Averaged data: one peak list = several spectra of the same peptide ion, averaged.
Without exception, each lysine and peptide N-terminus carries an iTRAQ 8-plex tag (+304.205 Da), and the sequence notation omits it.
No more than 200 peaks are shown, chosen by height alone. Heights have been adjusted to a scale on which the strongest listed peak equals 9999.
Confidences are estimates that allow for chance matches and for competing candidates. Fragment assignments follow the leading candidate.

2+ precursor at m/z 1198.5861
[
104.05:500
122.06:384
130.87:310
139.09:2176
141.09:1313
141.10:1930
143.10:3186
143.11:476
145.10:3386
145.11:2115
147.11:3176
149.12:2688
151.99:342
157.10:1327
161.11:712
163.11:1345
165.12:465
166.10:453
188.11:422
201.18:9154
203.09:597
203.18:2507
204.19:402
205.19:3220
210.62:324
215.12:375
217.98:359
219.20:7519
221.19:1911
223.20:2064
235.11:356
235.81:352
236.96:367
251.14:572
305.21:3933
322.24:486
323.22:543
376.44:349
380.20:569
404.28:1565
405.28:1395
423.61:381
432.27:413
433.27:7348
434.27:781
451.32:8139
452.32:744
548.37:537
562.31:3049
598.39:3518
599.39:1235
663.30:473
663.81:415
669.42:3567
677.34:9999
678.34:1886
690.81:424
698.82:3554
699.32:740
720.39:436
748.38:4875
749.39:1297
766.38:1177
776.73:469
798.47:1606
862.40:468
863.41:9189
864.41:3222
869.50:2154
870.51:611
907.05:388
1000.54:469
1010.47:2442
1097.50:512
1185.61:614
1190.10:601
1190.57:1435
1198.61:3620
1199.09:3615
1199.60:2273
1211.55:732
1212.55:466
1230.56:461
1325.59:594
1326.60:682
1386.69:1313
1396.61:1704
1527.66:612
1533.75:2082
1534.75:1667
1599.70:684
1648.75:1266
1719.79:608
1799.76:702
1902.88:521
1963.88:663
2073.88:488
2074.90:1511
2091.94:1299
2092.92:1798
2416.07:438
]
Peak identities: y1 +K at 451.32, y2 +F at 598.39, y3 +A at 669.42, y4 +E at 798.47, y5 +A at 869.50, y6 +M at 1000.54, y8 +NA at 1185.61, y10 +SN at 1386.69, y11 +F at 1533.75, y12 +N(deam) at 1648.75, y13 +A at 1719.79, y15 +ED at 1963.88, b1 +Q at 433.27, b2 +E at 562.31, b3 +D at 677.34, b4 +A at 748.38, b5 +N(deam) at 863.41, b6 +F at 1010.47, b7 +S at 1097.50, b8 +N at 1211.55, b9 +N at 1325.59, b10 +A at 1396.61, b11 +M at 1527.66, a1 at 405.28, a4 at 720.39, prec-NH3++ at 1190.10, internal AM at 203.09, internal FS at 235.11, Imm-M at 104.05, cleaved tag at 305.21, b1 M+1 at 434.27, y1 M+1 at 452.32, y2 M+1 at 599.39, b3 M+1 at 678.34, b4 M+1 at 749.39, b5 M+1 at 864.41, y5 M+1 at 870.51, b8 M+1 at 1212.55, b9 M+1 at 1326.60, y11 M+1 at 1534.75
Matches:
1) QEDAN(deam)FSNNAMAEAFK: 99%
Monoisotopic mass: 2395.1575 Da; Share of listed intensity explained: 50%; Backbone bonds with an ion: 15 of 15; Taxon: Escherichia coli

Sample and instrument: Sample from Escherichia coli. Method used for fragmentation: HCD.